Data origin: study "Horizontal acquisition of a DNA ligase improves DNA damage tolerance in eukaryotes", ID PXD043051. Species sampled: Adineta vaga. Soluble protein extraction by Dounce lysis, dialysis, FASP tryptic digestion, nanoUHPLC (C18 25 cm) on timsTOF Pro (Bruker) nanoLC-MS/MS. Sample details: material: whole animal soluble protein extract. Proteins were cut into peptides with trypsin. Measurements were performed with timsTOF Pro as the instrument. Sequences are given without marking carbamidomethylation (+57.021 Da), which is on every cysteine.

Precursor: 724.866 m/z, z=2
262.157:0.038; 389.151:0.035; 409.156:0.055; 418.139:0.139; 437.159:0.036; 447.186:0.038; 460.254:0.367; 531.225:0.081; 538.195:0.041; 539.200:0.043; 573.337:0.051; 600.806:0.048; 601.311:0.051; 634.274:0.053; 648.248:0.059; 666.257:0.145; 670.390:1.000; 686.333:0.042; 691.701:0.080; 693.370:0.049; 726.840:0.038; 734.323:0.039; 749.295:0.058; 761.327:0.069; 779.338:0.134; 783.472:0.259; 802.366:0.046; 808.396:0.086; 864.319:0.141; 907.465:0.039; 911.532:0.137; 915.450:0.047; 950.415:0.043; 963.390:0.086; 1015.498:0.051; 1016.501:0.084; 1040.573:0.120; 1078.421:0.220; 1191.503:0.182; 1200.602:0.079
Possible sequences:
#1 TFCEQLPIPTSR | 99%
PTMs: only the fixed ones
Elemental formula: C63H101N17O20S
Bonds covered: 7 of 11
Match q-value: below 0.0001
Neutral mass: 1447.717 Da
Residues whose order the peaks leave open: T1-F2, P9-R12
Fragment annotation:
y6: 670.39
y4: 460.25
y7: 783.47
b5: 666.26
CEQ internal: 418.14
y8: 911.53
b6: 779.34
y9: 1040.57
CEQL internal: 531.23
y10: 1200.60
b6-H2O: 761.33
b5-H2O: 648.25
b3: 409.16
y10^2+ 13C: 601.31
y5: 573.34
y10^2+: 600.81
b4: 538.20